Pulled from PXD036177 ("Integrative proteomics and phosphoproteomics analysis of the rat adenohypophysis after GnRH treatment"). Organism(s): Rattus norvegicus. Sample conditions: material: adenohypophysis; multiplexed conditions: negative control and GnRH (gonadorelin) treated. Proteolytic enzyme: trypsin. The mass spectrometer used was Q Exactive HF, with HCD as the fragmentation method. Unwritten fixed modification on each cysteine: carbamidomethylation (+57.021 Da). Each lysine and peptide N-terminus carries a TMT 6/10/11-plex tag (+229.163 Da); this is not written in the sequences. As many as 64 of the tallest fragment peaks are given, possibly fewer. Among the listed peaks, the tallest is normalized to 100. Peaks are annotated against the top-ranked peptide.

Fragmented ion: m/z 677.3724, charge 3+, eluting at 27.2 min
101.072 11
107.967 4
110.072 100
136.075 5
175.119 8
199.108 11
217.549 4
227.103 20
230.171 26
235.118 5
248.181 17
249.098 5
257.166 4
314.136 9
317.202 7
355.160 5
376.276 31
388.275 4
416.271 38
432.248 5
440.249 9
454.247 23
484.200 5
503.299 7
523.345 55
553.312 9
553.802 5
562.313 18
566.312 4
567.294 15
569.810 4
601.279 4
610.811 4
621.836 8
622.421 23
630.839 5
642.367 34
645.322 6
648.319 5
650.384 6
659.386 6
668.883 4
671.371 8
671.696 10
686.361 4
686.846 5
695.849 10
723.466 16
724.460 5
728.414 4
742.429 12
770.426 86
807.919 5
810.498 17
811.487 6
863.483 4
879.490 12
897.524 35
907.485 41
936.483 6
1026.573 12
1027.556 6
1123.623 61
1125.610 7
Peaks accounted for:
imm(H): 110.072
b5: 770.426
y8: 1123.623
y2: 523.345
b6: 907.485
b2: 416.271
y6: 897.524
b4: 642.367
y1: 376.276
tag ion: 230.171
y3: 622.421
b6++: 454.247
internal PE: 227.103
y8++: 562.313
y5: 810.498
y4: 723.466
b8++: 567.294
y7: 1026.573
a6: 879.490
a5: 742.429
imm(Q): 101.072
internal PE-CO: 199.108
precursor-NH3+++: 671.696
b11-H2O++: 695.849
y8-H2O++: 553.312
internal PES: 314.136
y9-H2O++: 621.836
precursor-H2O+++: 671.371
b1: 317.202
b10-H2O++: 645.322
y12++: 807.919
y9++: 630.839
internal PEQ: 355.160
y8-NH3++: 553.802
internal HP: 235.118
b9++: 610.811
y10-NH3++: 686.361
a2: 388.275
Best match: SVPEQHPESSTVFK - confident
Mods: only the fixed ones
Mass error: +3.3 ppm
Cleavages seen: 12 of 13
Protein: CCAAT/enhancer-binding protein zeta (Cebpz, D3ZNU1)
Location: 138-151
Order taken from the database: P3-E4